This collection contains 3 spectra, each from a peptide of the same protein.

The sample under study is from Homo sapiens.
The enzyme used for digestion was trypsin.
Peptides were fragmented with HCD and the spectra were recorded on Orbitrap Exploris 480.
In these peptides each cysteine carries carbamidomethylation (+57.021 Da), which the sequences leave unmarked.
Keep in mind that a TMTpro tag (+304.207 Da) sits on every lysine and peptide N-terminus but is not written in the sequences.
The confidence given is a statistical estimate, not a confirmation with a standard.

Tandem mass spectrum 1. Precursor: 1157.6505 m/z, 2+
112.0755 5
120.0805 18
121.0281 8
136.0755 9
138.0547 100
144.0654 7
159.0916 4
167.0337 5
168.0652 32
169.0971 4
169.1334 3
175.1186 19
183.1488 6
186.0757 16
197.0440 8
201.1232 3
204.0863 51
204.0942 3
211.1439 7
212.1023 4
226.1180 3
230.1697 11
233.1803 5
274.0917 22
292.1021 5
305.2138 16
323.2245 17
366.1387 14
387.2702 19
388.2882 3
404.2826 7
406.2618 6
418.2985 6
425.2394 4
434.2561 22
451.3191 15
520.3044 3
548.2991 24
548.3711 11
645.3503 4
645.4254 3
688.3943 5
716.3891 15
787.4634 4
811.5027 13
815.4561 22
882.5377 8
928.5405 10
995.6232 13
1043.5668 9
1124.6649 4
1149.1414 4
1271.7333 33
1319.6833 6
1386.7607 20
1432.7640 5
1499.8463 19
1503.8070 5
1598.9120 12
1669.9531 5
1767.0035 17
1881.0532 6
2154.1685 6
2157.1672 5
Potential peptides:
1. ENPAVIDFELAPIVDLVR, probability 0.99
Peak identities:
y(1) 175.12
y(3) 387.27
y(7) 811.50
y(8) 882.54
y(9) 995.62
y(10) 1124.66
y(11) 1271.73
y(12) 1386.76
y(13) 1499.85
y(14) 1598.91
y(15) 1669.95
y(16) 1767.00
y(17) 1881.05
b(1) 434.26
b(2) 548.30
b(3) 645.35
b(4) 716.39
b(5) 815.46
b(6) 928.54
b(7) 1043.57
b(9) 1319.68
b(10) 1432.76
b(11) 1503.81
a(1) 406.26
a(2) 520.30
a(4) 688.39
a(5) 787.46
prec-NH3²⁺ 1149.14
internal-PA 169.10
internal-PI-CO 183.15
internal-PI 211.14
internal-NP 212.10
internal-PIVD 425.24
F immonium 120.08
tag ion 305.21

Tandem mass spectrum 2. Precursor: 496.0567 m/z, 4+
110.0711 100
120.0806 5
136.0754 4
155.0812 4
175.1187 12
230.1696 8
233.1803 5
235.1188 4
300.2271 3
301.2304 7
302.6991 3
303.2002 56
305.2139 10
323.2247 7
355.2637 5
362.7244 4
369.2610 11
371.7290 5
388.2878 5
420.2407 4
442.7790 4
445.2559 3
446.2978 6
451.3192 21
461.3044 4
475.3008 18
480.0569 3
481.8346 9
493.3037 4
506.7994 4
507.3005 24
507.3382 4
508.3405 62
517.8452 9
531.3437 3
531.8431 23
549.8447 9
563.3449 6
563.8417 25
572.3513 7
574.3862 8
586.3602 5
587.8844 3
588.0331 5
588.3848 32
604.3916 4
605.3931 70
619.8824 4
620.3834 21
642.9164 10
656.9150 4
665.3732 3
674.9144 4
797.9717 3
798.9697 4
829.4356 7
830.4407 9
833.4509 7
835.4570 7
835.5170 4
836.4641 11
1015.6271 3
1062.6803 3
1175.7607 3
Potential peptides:
1. KM(+15.99)EILHPGK, probability 0.99
Peak identities:
y(1) 451.32
y(2) 508.34
y(3) 605.39
y(3)²⁺ 303.20
y(4)²⁺ 371.73
b(1)²⁺ 369.26
b(2)²⁺ 442.78
b(3)²⁺ 507.30
b(4)²⁺ 563.84
b(5)²⁺ 620.38
b(4)-CH4SO 1062.68
b(5)-CH4SO 1175.76
prec-CH4SO⁴⁺ 480.06
internal-PG 155.08
internal-HP 235.12
H immonium 110.07
tag ion 305.21

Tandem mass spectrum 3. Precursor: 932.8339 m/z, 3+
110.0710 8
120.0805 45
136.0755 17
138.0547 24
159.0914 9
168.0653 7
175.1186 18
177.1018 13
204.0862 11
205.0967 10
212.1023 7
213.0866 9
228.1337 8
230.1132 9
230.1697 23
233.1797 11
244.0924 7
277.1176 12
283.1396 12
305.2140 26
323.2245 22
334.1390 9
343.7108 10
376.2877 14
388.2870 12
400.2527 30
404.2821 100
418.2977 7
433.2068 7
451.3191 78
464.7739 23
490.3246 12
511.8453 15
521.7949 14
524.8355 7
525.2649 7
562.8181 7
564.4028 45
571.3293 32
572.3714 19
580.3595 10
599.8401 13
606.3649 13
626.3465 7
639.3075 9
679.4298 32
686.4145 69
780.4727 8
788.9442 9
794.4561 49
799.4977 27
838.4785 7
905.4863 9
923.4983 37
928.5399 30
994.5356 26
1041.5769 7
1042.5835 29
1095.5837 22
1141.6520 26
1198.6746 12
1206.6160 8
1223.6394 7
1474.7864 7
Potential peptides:
1. VPANLENVGFEVQTAEDDLK, probability 0.99
Peak identities:
y(1) 451.32
y(2) 564.40
y(3) 679.43
y(4) 794.46
y(5) 923.50
y(6) 994.54
y(7) 1095.58
y(8) 1223.64
b(1) 404.28
b(3) 572.37
b(4) 686.41
b(5) 799.50
b(6) 928.54
b(7) 1042.58
b(8) 1141.65
b(9) 1198.67
b(11) 1474.79
y(5)-H2O 905.49
y(8)-NH3 1206.62
a(1) 376.29
internal-GF-CO 177.10
internal-GF 205.10
internal-QT-H2O 212.10
internal-NL 228.13
internal-QT 230.11
internal-EN 244.09
internal-FE 277.12
internal-PAN 283.14
internal-GFE 334.14
internal-VGFE 433.21
internal-PANLE 525.26
internal-PANLEN 639.31
F immonium 120.08
tag ion 305.21

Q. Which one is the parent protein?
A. Complement component C6 (C6, P13671).

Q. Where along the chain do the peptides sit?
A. VPANLENVGFEVQTAEDDLK (232-251), ENPAVIDFELAPIVDLVR (478-495), KMEILHPGK (923-931).

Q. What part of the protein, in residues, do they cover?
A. 47/934 residues (5%).